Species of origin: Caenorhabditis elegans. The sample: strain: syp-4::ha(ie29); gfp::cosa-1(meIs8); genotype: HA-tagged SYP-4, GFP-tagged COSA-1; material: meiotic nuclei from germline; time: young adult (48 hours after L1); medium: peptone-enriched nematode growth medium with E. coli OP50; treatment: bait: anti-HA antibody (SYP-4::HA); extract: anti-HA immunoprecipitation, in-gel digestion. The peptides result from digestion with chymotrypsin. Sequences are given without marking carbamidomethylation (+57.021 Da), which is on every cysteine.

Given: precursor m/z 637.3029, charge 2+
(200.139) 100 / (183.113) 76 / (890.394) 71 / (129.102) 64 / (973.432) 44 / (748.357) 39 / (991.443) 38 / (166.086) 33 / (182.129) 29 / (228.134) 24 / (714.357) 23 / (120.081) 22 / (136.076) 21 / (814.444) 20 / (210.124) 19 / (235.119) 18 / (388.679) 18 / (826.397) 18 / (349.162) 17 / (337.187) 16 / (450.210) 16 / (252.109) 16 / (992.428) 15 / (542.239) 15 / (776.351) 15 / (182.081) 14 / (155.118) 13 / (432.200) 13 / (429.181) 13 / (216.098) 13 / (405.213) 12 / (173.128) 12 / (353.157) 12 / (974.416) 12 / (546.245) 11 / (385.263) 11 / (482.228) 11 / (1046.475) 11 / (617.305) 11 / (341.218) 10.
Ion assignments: 120.081 -> Imm-F, 166.086 -> y1, 200.139 -> a2, 210.124 -> b2-H2O, 216.098 -> internal NT, 228.134 -> b2, 235.119 -> internal PH, 252.109 -> internal HN, 349.162 -> internal NPH, 353.157 -> internal HNT, 388.679 -> b7-H2O^2+, 429.181 -> b4-NH3, 450.210 -> internal PHNT, 542.239 -> b5-H2O, 546.245 -> b10-NH3^2+, 617.305 -> y5, 714.357 -> y6, 776.351 -> b7-H2O, 890.394 -> b8-H2O, 991.443 -> b9-H2O, 992.428 -> b9-NH3, 1046.475 -> y9
Assignment: QVAM(+15.99)NPHNTVF (probable)
Modified residues: oxidation on M4
Elemental formula: C55H84N16O17S
Theoretical neutral mass: 1272.5921 Da
Cleavages seen: 4 of 10
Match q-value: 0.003
Measured neutral mass: 1272.591 Da
Cleavage: one end was not made by the enzyme
Order not fixed by the main ion series: Q1-V2, A3-N5, H7-V10